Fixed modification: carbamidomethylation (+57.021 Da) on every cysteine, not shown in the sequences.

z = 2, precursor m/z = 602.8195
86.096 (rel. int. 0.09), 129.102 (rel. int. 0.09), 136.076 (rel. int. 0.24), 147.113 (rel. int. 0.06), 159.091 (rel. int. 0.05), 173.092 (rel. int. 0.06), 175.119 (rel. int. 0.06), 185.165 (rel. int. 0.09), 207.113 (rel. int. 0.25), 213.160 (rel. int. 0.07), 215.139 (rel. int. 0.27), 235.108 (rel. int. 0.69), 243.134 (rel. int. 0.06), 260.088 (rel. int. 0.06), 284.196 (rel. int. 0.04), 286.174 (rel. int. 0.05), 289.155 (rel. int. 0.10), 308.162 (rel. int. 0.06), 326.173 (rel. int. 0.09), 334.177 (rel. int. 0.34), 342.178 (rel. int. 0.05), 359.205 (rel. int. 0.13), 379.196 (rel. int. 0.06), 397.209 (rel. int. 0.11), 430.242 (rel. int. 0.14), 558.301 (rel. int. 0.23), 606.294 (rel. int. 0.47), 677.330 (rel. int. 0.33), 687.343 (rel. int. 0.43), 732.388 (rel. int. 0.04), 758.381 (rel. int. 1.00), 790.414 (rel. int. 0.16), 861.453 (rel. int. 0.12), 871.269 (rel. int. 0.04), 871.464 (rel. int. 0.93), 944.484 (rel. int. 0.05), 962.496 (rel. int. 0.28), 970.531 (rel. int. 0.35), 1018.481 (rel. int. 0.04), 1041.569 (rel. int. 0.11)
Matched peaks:
758.381,y7
871.464,y8
235.108,b2
687.343,y6
970.531,y9
334.177,b3
207.113,a2
136.076,imm. Y
558.301,y5
430.242,y4
359.205,y3
1041.569,y10
185.165,internal VL-CO
86.096,imm. L/I
213.160,internal VL
175.119,y1
342.178,y3-NH3
284.196,internal AVL
Best match: YAVLAEQAPSR
Est. probability: 0.99
Alternatives: none
PTMs: none
Calculated monoisotopic mass: 1203.6248 Da
Precursor error: -0.3 ppm
Backbone bonds with an ion: 9 of 10
Taxon: Toxoplasma gondii
Neutral mass: 1203.624 Da
Order not fixed by the main ion series: P9-S10

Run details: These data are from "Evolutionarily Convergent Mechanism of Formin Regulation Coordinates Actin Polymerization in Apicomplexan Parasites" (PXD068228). Species of origin: Toxoplasma gondii ME49. Recorded for this sample: strain: ME49; extract: in-gel tryptic digest. The protease here was trypsin. MS used: Orbitrap Eclipse.